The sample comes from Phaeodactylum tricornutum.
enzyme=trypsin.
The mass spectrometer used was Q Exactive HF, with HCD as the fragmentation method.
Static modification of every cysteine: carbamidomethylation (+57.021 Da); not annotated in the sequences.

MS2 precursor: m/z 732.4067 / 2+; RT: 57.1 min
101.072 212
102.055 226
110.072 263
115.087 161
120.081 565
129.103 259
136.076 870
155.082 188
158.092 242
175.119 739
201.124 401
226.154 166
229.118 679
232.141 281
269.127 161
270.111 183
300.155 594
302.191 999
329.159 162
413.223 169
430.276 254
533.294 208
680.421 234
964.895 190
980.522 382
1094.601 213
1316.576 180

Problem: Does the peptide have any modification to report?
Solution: No.

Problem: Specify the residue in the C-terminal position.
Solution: R, that is, arginine.

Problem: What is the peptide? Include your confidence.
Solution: DLAALNADHIVVGR (90%)

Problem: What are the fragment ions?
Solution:
| m/z | ion |
|---|---|
| 110.072 | imm(H) |
| 158.092 | y1-17 |
| 175.119 | y1 |
| 201.124 | a2 |
| 229.118 | b2 |
| 232.141 | y2 |
| 300.155 | b3 |
| 430.276 | y4 |
| 680.421 | y6 |
| 980.522 | y9 |

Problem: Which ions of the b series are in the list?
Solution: b2 and b3.